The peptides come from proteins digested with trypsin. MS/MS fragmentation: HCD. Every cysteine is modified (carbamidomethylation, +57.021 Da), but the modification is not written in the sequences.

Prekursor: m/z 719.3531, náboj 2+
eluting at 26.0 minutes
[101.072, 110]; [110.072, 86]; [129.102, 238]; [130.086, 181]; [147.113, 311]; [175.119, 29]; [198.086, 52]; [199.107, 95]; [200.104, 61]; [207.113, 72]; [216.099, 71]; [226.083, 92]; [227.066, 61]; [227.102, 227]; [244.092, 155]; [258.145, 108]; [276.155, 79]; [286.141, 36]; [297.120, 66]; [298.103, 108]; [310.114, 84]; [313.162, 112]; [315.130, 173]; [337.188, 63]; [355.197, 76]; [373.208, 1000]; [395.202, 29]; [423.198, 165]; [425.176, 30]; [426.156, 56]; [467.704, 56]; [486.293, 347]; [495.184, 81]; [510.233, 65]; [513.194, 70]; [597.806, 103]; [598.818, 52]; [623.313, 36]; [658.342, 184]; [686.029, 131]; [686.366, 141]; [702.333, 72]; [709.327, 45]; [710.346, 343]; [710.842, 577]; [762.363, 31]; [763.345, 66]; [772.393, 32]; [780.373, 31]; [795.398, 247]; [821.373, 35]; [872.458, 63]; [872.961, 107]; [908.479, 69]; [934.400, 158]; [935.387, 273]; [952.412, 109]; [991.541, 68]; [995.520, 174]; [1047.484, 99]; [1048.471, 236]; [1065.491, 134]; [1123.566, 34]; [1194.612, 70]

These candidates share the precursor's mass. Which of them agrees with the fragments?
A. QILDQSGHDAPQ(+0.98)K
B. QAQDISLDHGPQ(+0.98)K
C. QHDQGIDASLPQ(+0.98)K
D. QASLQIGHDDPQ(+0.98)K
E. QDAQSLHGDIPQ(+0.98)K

Answer: E
b and y ion matches: 4 for A, 7 for B, 7 for C, 5 for D and 16 for E.

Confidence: near certain
Identified fragments: 101.07 = a1, 110.07 = imm H, 129.10 = y1-H2O, 130.09 = y1-NH3, 147.11 = y1, 199.11 = int(PQ(+0.98)-CO), 200.10 = int(AQ), 216.10 = a2, 226.08 = b2-H2O, 227.07 = b2-NH3, 227.10 = int(PQ(+0.98)), 244.09 = b2, 258.15 = y2-H2O, 276.16 = y2, 286.14 = int(GDI), 297.12 = b3-H2O, 298.10 = b3-NH3, 310.11 = int(HGD), 315.13 = b3, 355.20 = y3-H2O, 373.21 = y3, 395.20 = int(SLHG), 423.20 = int(LHGD), 425.18 = b4-H2O, 426.16 = b4-NH3, 467.70 = b9-H2O^2, 486.29 = y4, 513.19 = b5-NH3, 597.81 = y11^2, 658.34 = y6, 710.35 = parent-H2O^2, 710.84 = parent-NH3^2, 762.36 = b7-H2O, 763.35 = b7-NH3, 780.37 = b7, 795.40 = y7, 908.48 = y8, 934.40 = b9-H2O, 935.39 = b9-NH3, 952.41 = b9, 995.52 = y9, 1047.48 = b10-H2O, 1048.47 = b10-NH3, 1065.49 = b10, 1123.57 = y10, 1194.61 = y11